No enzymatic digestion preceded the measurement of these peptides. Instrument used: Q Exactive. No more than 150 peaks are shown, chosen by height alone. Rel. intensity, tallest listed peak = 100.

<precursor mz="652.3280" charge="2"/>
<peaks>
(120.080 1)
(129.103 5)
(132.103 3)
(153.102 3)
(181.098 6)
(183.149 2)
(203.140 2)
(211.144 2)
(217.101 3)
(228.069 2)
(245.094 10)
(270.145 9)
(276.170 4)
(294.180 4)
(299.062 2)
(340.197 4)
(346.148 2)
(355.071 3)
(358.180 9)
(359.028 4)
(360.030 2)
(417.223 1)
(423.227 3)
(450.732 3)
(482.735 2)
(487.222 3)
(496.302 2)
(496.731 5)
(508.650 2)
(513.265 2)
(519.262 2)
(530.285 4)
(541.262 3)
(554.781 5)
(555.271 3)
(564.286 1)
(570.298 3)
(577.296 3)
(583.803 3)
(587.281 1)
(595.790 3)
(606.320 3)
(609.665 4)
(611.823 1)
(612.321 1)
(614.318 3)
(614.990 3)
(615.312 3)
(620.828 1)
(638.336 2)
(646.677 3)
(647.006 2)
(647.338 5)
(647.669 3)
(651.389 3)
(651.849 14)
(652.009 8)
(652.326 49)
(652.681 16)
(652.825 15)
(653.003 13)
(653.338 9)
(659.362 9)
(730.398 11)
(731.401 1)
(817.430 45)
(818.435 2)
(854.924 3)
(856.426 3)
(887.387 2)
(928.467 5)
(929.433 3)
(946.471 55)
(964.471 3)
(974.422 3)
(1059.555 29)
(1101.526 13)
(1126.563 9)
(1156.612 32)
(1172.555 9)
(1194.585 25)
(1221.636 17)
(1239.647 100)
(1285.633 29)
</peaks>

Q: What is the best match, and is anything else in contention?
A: M[Oxidation]PLESAYRHAL, probability 99%

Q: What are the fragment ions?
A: 132.103 y1, 181.098 b2-CH4SO, 183.149 int. PL-CO, 203.140 y2, 211.144 int. PL, 217.101 a2, 245.094 b2, 294.180 b3-CH4SO, 340.197 y3, 358.180 b3, 423.227 b4-CH4SO, 482.735 b8(2+), 487.222 b4, 496.302 y4, 530.285 y9(2+), 570.298 y10-NH3(2+), 652.326 prec(2+), 652.825 prec(2+) isotope, 659.362 y5, 730.398 y6, 731.401 y6 isotope, 817.430 y7, 818.435 y7 isotope, 928.467 y8-H2O, 929.433 y8-NH3, 946.471 y8, 964.471 b8, 1059.555 y9, 1101.526 b9, 1156.612 y10, 1172.555 b10